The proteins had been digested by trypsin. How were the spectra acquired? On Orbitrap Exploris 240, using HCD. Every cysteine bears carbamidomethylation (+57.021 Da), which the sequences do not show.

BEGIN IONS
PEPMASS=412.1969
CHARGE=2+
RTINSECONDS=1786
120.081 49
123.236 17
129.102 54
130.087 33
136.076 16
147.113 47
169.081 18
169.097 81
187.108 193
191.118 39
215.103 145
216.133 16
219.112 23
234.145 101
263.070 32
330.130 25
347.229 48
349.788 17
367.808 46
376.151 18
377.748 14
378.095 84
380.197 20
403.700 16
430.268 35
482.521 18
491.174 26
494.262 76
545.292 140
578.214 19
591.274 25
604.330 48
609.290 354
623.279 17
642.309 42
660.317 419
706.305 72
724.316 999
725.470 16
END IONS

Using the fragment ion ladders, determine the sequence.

Charge 2+ and m/z 412.1969 put the neutral mass of the precursor at 822.379 Da.

y ions: C-terminus first, starting mass water plus a proton (19.018):
y1 147.113: +128.095 = K
y2 234.145: +87.032 = S
y3 347.229: +113.084 = L/I
y4 494.262: +147.033 = M(+15.99)
y5 609.290: +115.028 = D
y6 724.316: +115.026 = D
The gap from the last y ion to the whole peptide (MH+) is 99.07, which corresponds to V

From a start of one proton (1.007), the b ions read from the N-terminal end:
b2 215.103: +214.096 = a mass that would fit D + V
b3 330.130: +115.027 = D

The matching sequence is VDDM(ox)LSK, which has a calculated mass of 822.379 Da. These steps cannot tell L from I.

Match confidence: 99%
Ions assigned:
y1+: 147.113
y2+: 234.145
y3+: 347.229
y4+: 494.262
y5+: 609.290
y6+: 724.316
b2+: 215.103
b3+: 330.130
y1-H2O+: 129.102
y1-NH3+: 130.087
y2-H2O+: 216.133
y4-CH4SO+: 430.268
y5-CH4SO+: 545.292
y6-CH4SO+: 660.317
y6-H2O+: 706.305
a2+: 187.108
p-CH4SO++: 380.197
int(DM(ox)): 263.070
int(DM(ox)L): 376.151
int(DDM(ox)): 378.095